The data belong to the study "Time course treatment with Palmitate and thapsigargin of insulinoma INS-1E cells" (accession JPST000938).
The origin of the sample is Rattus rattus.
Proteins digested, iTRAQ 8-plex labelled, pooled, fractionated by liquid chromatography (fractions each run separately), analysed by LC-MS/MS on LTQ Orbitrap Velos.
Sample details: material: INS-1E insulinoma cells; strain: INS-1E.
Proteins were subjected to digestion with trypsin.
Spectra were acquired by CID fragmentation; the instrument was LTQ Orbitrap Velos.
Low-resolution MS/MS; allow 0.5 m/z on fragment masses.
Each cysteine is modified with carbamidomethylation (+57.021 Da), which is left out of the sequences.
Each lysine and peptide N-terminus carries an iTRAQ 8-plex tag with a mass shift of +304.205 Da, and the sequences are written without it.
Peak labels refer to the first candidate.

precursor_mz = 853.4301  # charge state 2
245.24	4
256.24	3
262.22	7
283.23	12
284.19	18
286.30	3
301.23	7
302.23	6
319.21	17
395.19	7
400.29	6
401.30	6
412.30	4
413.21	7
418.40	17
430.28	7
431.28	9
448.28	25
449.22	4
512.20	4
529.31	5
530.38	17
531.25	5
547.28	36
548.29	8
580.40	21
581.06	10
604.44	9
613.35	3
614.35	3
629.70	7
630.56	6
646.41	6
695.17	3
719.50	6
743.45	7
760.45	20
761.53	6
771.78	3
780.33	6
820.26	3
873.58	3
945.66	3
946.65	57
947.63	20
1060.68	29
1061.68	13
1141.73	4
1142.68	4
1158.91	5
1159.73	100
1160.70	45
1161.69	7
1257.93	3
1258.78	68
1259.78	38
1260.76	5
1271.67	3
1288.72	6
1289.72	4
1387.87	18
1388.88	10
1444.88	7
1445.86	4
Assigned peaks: {"y2": 262.22, "y3": 319.21, "y4": 448.28, "y5": 547.28, "y6": 646.41, "y7": 760.45, "y8": 873.58, "y12": 1288.72, "b1": 418.40, "b3": 604.44, "b4": 719.50, "b6": 946.65, "b7": 1060.68, "b8": 1159.73, "b9": 1258.78, "b10": 1387.87, "b11": 1444.88, "y2-NH3": 245.24, "y3-H2O": 301.23, "y4-H2O": 430.28, "y4-NH3": 431.28, "y5-H2O": 529.31, "y5-NH3": 530.38, "y7-NH3": 743.45, "y12-NH3": 1271.67, "b8-H2O": 1141.73, "b8-NH3": 1142.68, "y4+i": 449.22, "y5-NH3+i": 531.25, "y5+i": 548.29, "y7+i": 761.53, "b6+i": 947.63, "b7+i": 1061.68, "b8+i": 1160.70, "b9+i": 1259.78, "y12+i": 1289.72, "b10+i": 1388.88, "b11+i": 1445.86}
Putative peptide: LGEDNINVVEGNE
Est. probability: 99%
Runners-up: -
Modifications: only the fixed ones
Molecular formula: C64[13C]7H116N19[15N]O28
Monoisotopic mass: 1704.8473 Da
Intensity explained: 80%
Backbone bonds with an ion: 10 of 12
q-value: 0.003
From protein: Serine protease 1 (PRSS1, P00760)
Residues: 73-85
Observed mass: 1704.846 Da
Cleavage: one end was not made by the enzyme
Order taken from the database: G2-E3, N12-E13